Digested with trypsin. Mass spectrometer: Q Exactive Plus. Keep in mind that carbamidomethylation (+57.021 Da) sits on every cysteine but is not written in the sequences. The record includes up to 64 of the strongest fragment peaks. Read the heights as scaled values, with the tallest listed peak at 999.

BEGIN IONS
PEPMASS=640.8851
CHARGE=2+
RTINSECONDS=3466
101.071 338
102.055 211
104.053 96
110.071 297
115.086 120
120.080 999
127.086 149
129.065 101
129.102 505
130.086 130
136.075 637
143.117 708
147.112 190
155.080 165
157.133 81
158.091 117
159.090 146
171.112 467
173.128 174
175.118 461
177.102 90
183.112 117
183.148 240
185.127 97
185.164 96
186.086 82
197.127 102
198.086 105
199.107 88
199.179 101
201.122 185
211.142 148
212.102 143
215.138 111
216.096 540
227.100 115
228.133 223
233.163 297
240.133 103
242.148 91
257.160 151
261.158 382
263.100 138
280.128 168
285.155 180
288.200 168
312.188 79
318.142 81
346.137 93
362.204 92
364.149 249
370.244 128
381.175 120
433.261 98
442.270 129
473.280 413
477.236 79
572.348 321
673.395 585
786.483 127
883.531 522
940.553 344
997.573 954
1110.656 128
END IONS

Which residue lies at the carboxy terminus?
Arginine [R].

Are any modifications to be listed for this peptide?
No.

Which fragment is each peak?
101.071 is Q immonium | 143.117 is a2 | 158.091 is y1-NH3 | 171.112 is b2 | 175.118 is y1 | 212.102 is int GGP | 228.133 is int LGG | 285.155 is int VGQ | 288.200 is y2 | 312.188 is int PLT | 433.261 is y8-H2O(2+) | 442.270 is y8(2+) | 473.280 is y4 | 572.348 is y5 | 673.395 is y6 | 786.483 is y7 | 883.531 is y8 | 940.553 is y9 | 997.573 is y10 | 1110.656 is y11

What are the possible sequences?
GLLGGPLTVGQLR, 0.99

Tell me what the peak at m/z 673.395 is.
The peak at m/z 673.395 belongs to y6, i.e. the last 6 residues (TVGQLR), charge 1+.